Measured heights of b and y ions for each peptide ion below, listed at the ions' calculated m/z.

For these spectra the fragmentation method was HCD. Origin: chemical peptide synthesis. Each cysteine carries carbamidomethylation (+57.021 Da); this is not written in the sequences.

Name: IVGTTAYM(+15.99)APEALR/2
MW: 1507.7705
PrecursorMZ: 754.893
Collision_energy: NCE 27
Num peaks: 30
175.119 18 y(1)+
213.160 70 b(2)+
270.181 22 b(3)+
288.203 9 y(2)+
359.240 13 y(3)+
371.229 20 b(4)+
402.208 2 y(7)++
472.277 5 b(5)+
483.739 13 y(8)++
488.283 4 y(4)+
519.258 7 y(9)++
543.314 12 b(6)+
569.782 16 y(10)++
585.336 92 y(5)+
620.306 8 y(11)++
648.816 24 y(12)++
656.373 79 y(6)+
698.350 23 y(13)++
706.377 5 b(7)+
803.408 69 y(7)+
853.412 4 b(8)+
924.450 5 b(9)+
966.471 100 y(8)+
1037.508 67 y(9)+
1138.556 56 y(10)+
1221.582 2 b(12)+
1239.604 10 y(11)+
1296.625 90 y(12)+
1334.666 1 b(13)+
1395.694 3 y(13)+

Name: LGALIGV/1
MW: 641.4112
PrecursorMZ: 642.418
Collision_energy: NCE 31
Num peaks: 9
118.086 2 y(1)+
171.113 20 b(2)+
175.108 30 y(2)+
242.150 35 b(3)+
288.192 15 y(3)+
355.234 100 b(4)+
468.318 14 b(5)+
525.340 4 b(6)+
529.334 4 y(6)+

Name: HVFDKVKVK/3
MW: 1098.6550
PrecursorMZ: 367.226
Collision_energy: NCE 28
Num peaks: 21
147.113 33 y(1)+
237.135 100 b(2)+
237.176 14 y(4)++
246.181 41 y(2)+
301.223 20 y(5)++
314.166 2 b(5)++
358.737 4 y(6)++
363.700 15 b(6)++
374.276 50 y(3)+
384.203 21 b(3)+
427.748 14 b(7)++
432.271 22 y(7)++
473.345 44 y(4)+
477.282 12 b(8)++
481.805 15 y(8)++
499.230 49 b(4)+
601.440 6 y(5)+
627.325 14 b(5)+
716.466 9 y(6)+
726.393 5 b(6)+
863.535 3 y(7)+

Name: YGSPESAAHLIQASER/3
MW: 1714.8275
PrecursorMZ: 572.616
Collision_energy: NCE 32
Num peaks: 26
175.119 17 y(1)+
221.092 82 b(2)+
304.162 3 y(2)+
308.124 23 b(3)+
352.190 2 y(6)++
391.194 9 y(3)+
408.732 2 y(7)++
450.696 1 b(9)++
462.231 24 y(4)+
477.262 16 y(8)++
512.780 7 y(9)++
548.299 10 y(10)++
563.780 1 b(11)++
590.289 54 y(5)+
591.815 55 y(11)++
656.336 27 y(12)++
703.373 54 y(6)+
704.863 100 y(13)++
748.379 20 y(14)++
776.889 34 y(15)++
816.457 36 y(7)+
953.516 29 y(8)+
1024.553 14 y(9)+
1095.591 6 y(10)+
1182.623 6 y(11)+
1311.665 3 y(12)+